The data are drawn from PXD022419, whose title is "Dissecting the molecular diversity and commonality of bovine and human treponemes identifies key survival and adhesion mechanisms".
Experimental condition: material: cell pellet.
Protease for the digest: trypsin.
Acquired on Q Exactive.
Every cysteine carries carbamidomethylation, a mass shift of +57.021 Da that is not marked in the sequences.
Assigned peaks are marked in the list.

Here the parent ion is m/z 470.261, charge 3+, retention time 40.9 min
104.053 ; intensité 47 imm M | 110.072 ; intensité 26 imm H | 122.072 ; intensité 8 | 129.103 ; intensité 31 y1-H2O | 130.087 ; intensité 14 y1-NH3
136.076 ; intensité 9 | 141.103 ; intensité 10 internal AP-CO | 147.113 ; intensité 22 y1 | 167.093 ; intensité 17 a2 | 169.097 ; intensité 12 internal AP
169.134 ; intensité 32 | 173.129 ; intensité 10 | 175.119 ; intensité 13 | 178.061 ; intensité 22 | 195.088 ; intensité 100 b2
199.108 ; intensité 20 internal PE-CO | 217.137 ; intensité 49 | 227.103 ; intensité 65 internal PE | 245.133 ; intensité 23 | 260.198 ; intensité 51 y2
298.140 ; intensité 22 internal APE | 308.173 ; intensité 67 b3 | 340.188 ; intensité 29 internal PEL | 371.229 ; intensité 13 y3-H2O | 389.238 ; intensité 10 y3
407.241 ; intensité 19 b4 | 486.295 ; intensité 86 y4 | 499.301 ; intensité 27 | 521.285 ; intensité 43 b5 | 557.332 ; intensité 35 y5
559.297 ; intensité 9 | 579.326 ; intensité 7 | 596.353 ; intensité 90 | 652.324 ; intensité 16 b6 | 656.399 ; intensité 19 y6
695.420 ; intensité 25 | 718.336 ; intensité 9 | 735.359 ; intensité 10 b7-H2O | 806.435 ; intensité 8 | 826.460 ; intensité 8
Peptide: GHIVNMTVAPELK
ID confidence: firm, 99%
Mods: none; Formula: C62H105N17O18S; Calculated mass: 1407.7544 Da; Matched intensity: 69%; Backbone bonds with an ion: 11 of 12; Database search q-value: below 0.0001
Further peaks fit a co-eluting peptide: IMVPPNIR (2+, m/z 470.28): 175.12 y1 | 245.13 b2 | 499.30 y4 | 596.35 y5 | 695.42 y6 | 826.46 y7